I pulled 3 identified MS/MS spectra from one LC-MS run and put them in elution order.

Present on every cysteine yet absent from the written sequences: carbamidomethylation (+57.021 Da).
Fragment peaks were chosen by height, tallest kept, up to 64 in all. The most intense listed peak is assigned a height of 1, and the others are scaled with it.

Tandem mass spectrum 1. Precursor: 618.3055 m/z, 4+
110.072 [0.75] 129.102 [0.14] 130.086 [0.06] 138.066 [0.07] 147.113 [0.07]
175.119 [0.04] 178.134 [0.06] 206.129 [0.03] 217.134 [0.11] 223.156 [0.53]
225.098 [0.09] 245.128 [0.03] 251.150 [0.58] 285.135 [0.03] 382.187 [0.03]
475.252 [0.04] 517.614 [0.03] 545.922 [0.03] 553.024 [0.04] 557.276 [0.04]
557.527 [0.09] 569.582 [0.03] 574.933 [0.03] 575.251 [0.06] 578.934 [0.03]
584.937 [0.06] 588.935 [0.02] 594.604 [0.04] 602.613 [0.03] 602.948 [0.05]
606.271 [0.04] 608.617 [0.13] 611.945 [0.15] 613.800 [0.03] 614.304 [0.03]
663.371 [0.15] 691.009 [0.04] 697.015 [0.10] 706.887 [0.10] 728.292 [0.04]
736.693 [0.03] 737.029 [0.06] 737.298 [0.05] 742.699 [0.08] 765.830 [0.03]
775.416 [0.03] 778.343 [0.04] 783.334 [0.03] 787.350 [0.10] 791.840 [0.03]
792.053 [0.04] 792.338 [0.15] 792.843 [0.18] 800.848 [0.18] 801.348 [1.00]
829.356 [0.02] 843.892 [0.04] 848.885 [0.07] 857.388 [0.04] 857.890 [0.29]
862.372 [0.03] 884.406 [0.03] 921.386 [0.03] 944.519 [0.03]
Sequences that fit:
1. PFHSGEHEHSPAGRPPFKPSGSK 90%
Chemical formula: C110H160N34O32
Observed mass: 2469.193 Da
Peaks accounted for:
mz,ion
110.072,imm H
792.338,b7
663.371,y13 2+
129.102,y1-H2O
217.134,a2
697.015,y20 3+
706.887,y14 2+
557.527,y21 4+ isotope
742.699,y21 3+
147.113,y1
130.086,y1-NH3
557.276,y21 4+
475.252,y5
245.128,b2
775.416,y15 2+
944.519,y9
921.386,b8
382.187,b3
613.800,prec-H2O 4+

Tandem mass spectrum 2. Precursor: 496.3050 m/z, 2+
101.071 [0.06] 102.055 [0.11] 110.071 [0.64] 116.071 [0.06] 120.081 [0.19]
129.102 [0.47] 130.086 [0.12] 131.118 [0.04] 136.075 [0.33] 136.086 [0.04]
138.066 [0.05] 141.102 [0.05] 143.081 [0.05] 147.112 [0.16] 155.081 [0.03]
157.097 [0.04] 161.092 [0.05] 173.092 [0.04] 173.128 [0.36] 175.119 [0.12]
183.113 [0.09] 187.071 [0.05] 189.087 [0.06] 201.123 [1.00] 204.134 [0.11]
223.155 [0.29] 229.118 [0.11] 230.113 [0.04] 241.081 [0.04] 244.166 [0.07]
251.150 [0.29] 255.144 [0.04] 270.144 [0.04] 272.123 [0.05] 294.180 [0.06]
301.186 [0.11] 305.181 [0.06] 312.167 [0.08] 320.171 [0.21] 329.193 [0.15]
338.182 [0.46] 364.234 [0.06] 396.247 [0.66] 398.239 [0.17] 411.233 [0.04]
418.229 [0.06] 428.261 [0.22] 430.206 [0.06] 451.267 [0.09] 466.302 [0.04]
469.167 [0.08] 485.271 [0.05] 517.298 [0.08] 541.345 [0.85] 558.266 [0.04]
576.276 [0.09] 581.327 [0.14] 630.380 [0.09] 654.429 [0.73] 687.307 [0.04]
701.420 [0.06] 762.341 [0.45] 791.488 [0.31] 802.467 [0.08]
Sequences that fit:
1. SIHIIVGPR 99%
Chemical formula: C45H78N14O11
Observed mass: 990.595 Da
Peaks accounted for:
mz,ion
201.123,b2
541.345,y5
654.429,y6
396.247,y7 2+
110.071,imm H
129.102,internal-VG-CO
338.182,b3
173.128,a2
791.488,y7
251.150,internal-IH
223.155,internal-IH-CO
428.261,y4
320.171,b3-H2O
329.193,y3
175.119,y1
451.267,b4
183.113,b2-H2O
312.167,y3-NH3
364.234,internal-IHI
255.144,y2-NH3
157.097,internal-VG
411.233,y4-NH3
155.081,internal-GP

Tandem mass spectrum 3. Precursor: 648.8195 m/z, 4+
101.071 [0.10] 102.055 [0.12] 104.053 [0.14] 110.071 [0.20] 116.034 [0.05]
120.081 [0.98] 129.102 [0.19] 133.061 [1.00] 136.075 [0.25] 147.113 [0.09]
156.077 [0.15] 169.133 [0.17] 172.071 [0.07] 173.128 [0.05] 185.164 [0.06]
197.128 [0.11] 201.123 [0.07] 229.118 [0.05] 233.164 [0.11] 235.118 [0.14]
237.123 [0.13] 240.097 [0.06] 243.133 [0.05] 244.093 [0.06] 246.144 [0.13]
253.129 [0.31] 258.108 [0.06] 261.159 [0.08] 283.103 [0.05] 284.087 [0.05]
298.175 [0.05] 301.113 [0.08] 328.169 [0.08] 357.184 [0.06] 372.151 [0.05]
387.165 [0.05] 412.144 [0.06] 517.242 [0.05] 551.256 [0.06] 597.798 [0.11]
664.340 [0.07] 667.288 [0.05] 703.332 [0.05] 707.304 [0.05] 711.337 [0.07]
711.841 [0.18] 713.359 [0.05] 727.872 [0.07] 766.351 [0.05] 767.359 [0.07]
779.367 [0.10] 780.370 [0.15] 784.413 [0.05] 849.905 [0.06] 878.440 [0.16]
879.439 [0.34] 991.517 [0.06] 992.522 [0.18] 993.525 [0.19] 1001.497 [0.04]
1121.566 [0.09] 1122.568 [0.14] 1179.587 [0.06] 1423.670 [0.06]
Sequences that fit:
1. MPVTYDNGFLFIHTDKPVYTPH 90%
Chemical formula: C122H174N28O33S
Observed mass: 2591.249 Da
Peaks accounted for:
mz,ion
120.081,imm F
253.129,y2
136.075,imm Y
110.071,imm H
156.077,y1
104.053,imm M
235.118,y2-H2O
597.798,y10 2+
328.169,b3
727.872,y12 2+
357.184,y6 2+
713.359,y6
784.413,y13 2+
517.242,y4
707.304,b6
298.175,internal-PVT

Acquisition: Digest: trypsin. The spectra were recorded on Q Exactive HF-X.